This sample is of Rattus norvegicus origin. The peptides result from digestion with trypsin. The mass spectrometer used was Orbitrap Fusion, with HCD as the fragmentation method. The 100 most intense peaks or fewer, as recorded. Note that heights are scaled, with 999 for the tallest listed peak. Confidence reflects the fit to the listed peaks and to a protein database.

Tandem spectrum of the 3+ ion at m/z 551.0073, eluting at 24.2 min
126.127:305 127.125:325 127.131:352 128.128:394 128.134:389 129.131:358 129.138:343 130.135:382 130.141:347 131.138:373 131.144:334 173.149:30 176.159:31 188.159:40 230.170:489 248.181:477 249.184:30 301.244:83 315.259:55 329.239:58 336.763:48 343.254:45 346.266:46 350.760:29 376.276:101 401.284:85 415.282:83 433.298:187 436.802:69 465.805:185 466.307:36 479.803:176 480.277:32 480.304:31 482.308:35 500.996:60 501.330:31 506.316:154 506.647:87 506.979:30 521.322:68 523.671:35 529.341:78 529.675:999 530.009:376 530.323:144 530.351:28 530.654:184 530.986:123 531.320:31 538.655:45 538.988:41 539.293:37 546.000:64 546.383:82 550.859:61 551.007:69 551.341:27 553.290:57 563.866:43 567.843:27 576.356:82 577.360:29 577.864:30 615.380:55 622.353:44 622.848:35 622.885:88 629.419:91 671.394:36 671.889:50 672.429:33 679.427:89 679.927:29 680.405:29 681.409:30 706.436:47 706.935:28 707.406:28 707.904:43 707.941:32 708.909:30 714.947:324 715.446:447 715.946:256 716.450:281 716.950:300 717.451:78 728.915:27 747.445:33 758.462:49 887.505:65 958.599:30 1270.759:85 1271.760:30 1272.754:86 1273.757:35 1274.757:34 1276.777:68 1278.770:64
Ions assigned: 376.276: y1 +K(+229.16) | 433.298: y2 +G | 546.383: y3 +L | 343.254: b1 +(+229.16)-L | 350.760: b2²⁺ +K(+229.16) | 415.282: b3²⁺ +E | 958.599: b4 +E | 479.803: b4²⁺ | 629.419: y4-CH4SO | 758.462: y5-CH4SO | 887.505: y6-CH4SO | 315.259: a1 | 529.675: precursor-CH4SO³⁺ | 551.007: precursor³⁺ | 230.170: whole tag | 126.127: reporter | 127.125: reporter | 127.131: reporter | 128.128: reporter | 128.134: reporter | 129.131: reporter | 129.138: reporter | 130.135: reporter | 130.141: reporter | 131.138: reporter | 131.144: reporter | 480.304: b4²⁺+i | 530.009: precursor-CH4SO³⁺+i | 551.341: precursor³⁺+i
Proposed sequence: (+229.16)-LK(+229.16)EEM(+15.99)LGK(+229.16) (90%)
Elemental formula: C65[13C]12H134N13[15N]3O20S
Theoretical neutral mass: 1649.9995 Da
Error: +0.4 ppm
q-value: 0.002
Source protein: Tetratricopeptide repeat domain 1 (Ttc1, A0ABK0LFF9)
Organism: Rattus norvegicus
Observed mass: 1650.000 Da
Order not fixed by the main ion series: none